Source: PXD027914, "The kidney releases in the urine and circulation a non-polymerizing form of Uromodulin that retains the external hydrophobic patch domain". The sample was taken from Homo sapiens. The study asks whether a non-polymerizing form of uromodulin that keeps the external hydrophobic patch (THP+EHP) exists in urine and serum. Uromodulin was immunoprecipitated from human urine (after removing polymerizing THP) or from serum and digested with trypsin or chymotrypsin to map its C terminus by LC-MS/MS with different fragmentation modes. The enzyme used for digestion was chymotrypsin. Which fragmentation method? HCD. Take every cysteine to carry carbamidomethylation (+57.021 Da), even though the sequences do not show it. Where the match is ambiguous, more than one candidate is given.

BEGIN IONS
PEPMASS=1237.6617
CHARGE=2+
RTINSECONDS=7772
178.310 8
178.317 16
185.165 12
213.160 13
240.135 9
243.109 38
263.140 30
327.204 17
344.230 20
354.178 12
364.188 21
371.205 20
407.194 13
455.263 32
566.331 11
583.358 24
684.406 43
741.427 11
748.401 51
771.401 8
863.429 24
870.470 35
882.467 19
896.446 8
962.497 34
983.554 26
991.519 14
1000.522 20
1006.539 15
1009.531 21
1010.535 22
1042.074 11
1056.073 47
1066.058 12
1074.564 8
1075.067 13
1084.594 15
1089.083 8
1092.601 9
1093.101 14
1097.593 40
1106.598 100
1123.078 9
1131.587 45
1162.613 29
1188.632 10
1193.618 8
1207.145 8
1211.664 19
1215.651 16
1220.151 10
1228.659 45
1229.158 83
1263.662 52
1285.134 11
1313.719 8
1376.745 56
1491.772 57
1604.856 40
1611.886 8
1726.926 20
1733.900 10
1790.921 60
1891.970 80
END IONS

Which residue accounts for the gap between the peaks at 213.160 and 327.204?
Gap: 114.044 | Match: asparagine (N) | Residue mass: 114.043

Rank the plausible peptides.
1. VINQKTGEIN(deam)ITSIVDREVTPF: 95%

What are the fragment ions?
263.14 y(2); 364.19 y(3); 748.40 y(6); 863.43 y(7); 962.50 y(8); 1162.61 y(10); 1263.66 y(11); 1376.75 y(12); 1491.77 y(13); 1604.86 y(14); 1733.90 y(15); 1790.92 y(16); 1891.97 y(17); 1010.54 y(18)++; 1074.56 y(19)++; 1131.59 y(20)++; 213.16 b(2); 327.20 b(3); 455.26 b(4); 583.36 b(5); 684.41 b(6); 741.43 b(7); 870.47 b(8); 983.55 b(9); 1211.66 b(11); 1611.89 b(15); 1726.93 b(16); 1006.54 b(18)++; 1056.07 b(19)++; 1106.60 b(20)++; 1066.06 y(19)-NH3++; 1123.08 y(20)-NH3++; 566.33 b(5)-NH3; 1097.59 b(20)-H2O++; 185.17 a(2); 1228.66 prec-H2O++; 1229.16 prec-NH3++; 243.11 NQ internal; 371.21 NQK internal; 1075.07 y(19)++ isotope

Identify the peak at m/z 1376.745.
The annotation at m/z 1376.745 is y(12), which stands for the last 12 residues (ITSIVDREVTPF), charge 1+.

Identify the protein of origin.
Desmoglein-1 (DSG1, Q02413), residues 101 to 122.